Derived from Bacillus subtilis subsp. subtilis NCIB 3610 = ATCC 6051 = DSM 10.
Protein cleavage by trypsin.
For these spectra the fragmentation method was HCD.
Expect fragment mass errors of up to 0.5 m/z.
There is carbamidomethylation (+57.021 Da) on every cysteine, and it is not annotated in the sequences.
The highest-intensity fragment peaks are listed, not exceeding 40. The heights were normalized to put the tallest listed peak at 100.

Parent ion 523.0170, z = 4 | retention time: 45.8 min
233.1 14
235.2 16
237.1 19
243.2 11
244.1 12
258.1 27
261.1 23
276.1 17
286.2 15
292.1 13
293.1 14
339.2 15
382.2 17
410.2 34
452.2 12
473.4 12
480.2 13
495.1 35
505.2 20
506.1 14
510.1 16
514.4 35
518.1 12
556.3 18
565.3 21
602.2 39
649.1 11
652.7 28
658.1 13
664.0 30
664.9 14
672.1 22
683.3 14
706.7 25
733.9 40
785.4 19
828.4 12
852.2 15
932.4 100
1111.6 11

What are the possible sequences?
1) VWTYKDGKPWYFLEEK: 99%

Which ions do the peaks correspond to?
| m/z | ion |
|---|---|
| 258.1 | a2 or y2-18 |
| 276.1 | y2 |
| 286.2 | b2 |
| 514.4 | y12^3 |
| 518.1 | y4 |
| 556.3 | y8^2 |
| 602.2 | y14^3 |
| 649.1 | y10^2 |
| 706.7 | y11^2 |
| 828.4 | y6 |
| 852.2 | y13^2 |
| 1111.6 | y8 |

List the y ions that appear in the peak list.
y2, y4, y6, y8, y10, y11, y12, y13 and y14.

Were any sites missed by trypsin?
1, C-terminal to K5.

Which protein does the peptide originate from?
Succinate dehydrogenase flavoprotein subunit (sdhA, P08065), residues 260 to 275.

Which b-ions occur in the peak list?
b2.